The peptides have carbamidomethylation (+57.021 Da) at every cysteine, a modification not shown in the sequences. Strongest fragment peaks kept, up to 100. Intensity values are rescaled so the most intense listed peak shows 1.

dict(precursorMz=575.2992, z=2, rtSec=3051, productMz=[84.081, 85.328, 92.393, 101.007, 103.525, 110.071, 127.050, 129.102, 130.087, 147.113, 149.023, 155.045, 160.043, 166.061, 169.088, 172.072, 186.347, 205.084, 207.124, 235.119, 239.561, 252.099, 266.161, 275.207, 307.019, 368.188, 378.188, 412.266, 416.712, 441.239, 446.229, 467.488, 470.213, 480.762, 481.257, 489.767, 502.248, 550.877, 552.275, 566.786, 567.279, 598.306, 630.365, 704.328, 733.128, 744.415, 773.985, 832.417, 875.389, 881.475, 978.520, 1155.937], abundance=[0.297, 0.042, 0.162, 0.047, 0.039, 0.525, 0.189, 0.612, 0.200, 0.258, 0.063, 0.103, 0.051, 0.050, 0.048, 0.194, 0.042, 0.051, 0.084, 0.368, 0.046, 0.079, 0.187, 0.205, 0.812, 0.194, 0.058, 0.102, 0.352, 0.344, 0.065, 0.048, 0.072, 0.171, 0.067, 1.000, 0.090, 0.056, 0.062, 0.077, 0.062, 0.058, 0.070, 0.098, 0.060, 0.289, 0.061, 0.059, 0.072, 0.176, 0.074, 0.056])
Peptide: GNPHNFAHKK, 99%
Modified residues: none
Monoisotopic mass: 1148.5839 Da
Precursor mass error: -0.1 ppm
Protein: Heme oxygenase HugZ (hugZ, O25087)
Residues: 242-251
Observed mass: 1148.584 Da
Labelled peaks:
84.081,K-NH3 immonium
110.071,H immonium
129.102,y1-H2O
130.087,y1-NH3
147.113,y1
155.045,b2-NH3
172.072,b2
207.124,PH-CO internal
235.119,PH internal
252.099,b3-NH3
266.161,HK internal
275.207,y2
412.266,y3
441.239,y7++
470.213,HNFA internal
481.257,y8-NH3++
489.767,y8++
502.248,b9++
566.786,precursor-NH3++
630.365,y5
704.328,PHNFAH internal
744.415,y6
875.389,b8
881.475,y7
978.520,y8

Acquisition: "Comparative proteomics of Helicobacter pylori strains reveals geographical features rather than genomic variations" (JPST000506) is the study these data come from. Experimental condition: organism: Helicobacter pylori. Proteins were proteolysed with trypsin.